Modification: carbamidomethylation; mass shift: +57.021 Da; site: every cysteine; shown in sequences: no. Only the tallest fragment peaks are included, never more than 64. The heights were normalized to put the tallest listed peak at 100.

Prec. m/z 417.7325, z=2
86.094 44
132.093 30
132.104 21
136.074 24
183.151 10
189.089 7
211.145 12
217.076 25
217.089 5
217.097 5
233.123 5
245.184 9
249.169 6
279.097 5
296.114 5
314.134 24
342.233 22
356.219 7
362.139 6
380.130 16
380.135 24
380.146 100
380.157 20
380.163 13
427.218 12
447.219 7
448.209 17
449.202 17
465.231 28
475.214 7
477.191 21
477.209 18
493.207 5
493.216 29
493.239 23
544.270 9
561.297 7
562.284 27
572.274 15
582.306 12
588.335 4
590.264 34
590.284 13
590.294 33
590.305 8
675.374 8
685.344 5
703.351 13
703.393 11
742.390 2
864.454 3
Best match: TSSNVTII
Estimated confidence: strong, 90%
Alternatives: none
Share of listed intensity explained: 19% | Backbone bonds with an ion: 3 of 7 | Species: Homo sapiens | Measured neutral mass: 833.450 Da
Interpreted peaks: y1 = 132.104, y2 = 245.184, b2 = 189.089, b6 = 590.284, b7 = 703.351, b6-H2O = 572.274, b7-H2O = 685.344, a6 = 562.284, a7 = 675.374, imm L/I = 86.094

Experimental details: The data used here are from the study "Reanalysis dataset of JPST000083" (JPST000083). Derived from Homo sapiens. Protease used: trypsin. Measured on TripleTOF 5600.